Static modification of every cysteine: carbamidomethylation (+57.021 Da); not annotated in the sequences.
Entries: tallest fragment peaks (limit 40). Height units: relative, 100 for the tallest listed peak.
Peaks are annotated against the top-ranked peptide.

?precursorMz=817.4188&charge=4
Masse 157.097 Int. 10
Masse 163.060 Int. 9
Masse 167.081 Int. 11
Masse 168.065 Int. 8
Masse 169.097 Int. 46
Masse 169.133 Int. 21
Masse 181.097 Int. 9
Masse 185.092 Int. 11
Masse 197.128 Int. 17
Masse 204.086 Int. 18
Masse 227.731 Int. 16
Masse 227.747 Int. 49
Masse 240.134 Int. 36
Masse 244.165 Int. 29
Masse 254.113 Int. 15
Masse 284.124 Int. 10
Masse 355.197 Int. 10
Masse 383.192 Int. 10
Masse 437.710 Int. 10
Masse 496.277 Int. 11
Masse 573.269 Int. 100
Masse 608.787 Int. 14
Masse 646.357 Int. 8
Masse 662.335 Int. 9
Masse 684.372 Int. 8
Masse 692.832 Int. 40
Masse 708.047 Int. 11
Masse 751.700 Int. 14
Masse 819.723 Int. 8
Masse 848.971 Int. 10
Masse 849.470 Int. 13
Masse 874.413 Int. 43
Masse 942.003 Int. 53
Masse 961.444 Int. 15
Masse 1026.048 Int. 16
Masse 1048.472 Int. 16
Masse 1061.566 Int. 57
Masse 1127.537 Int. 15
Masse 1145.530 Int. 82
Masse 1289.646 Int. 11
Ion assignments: 157.097: internal PS-CO, 167.081: internal PS-H2O, 169.097: internal PA, 169.133: internal PV-CO, 185.092: internal PS, 197.128: internal PV, 240.134: internal PAA, 244.165: y(2)+, 284.124: b(3)+, 355.197: y(3)-H2O+, 383.192: b(4)+, 437.710: y(8)++, 496.277: b(5)+, 573.269: y(11)++, 608.787: y(12)++, 662.335: y(6)+, 684.372: b(20)+++, 692.832: y(14)++, 708.047: b(21)+++, 874.413: y(8)+, 942.003: b(18)++, 961.444: y(9)+, 1026.048: b(20)++, 1048.472: y(10)+, 1061.566: b(21)++, 1145.530: y(11)+, 1289.646: b(12)+
Interpretation: ADPVLLN[+0.9840]NHSNLKPAPTVPAAPSSPDTTSEPK
Match probability: 30%
Runners-up: ADPVLLNN[+0.9840]HSNLKPAPTVPAAPSSPDTTSEPK (30%); ADPVLLNNHSN[+0.9840]LKPAPTVPAAPSSPDTTSEPK (25%)

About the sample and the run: Digested with trypsin. Fragmented using HCD.